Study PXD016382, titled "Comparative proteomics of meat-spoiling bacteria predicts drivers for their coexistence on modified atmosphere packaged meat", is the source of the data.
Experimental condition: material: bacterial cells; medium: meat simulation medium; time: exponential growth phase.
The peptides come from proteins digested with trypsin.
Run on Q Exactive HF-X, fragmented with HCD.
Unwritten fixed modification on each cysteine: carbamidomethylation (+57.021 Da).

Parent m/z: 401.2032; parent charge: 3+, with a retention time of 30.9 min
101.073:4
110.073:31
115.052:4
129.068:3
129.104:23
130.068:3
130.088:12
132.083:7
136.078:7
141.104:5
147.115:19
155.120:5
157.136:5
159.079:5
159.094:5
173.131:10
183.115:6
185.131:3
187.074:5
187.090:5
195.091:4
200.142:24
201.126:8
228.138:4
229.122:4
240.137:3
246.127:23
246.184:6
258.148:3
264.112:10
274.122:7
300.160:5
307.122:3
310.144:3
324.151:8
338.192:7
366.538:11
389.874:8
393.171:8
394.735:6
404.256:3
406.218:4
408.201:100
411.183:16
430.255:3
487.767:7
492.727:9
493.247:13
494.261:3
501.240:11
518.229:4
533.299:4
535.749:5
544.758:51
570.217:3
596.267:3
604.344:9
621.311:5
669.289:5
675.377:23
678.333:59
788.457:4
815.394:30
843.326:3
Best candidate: ISWHGQSCVK
Confidence: 99%
Mods: only the fixed ones
Elemental formula: C52H80N16O15S
Calculated monoisotopic mass: 1200.5710 Da
Intensity explained: 68%
Cleavages seen: 9 of 9
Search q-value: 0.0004
Interpreted peaks:
101.07 immonium Q
110.07 immonium H
129.10 y1-H2O
130.09 y1-NH3
147.12 y1
159.09 immonium W
173.13 a2
183.12 b2-H2O
195.09 int HG
201.13 b2
246.13 int SW-CO
246.18 y2
274.12 int SW
324.15 int WH
393.17 int SWH-H2O
406.22 y3
408.20 y7^2
411.18 int SWH
492.73 y8-NH3^2
493.25 y4
501.24 y8^2
535.75 y9-H2O^2
544.76 y9^2
621.31 y5
678.33 y6
815.39 y7
Probably co-isolated: NIDAIAAEKEK, 3+, precursor 401.23. Ions: b2 228.14, y3 404.26, y4 533.30, y6 675.38, y7 788.46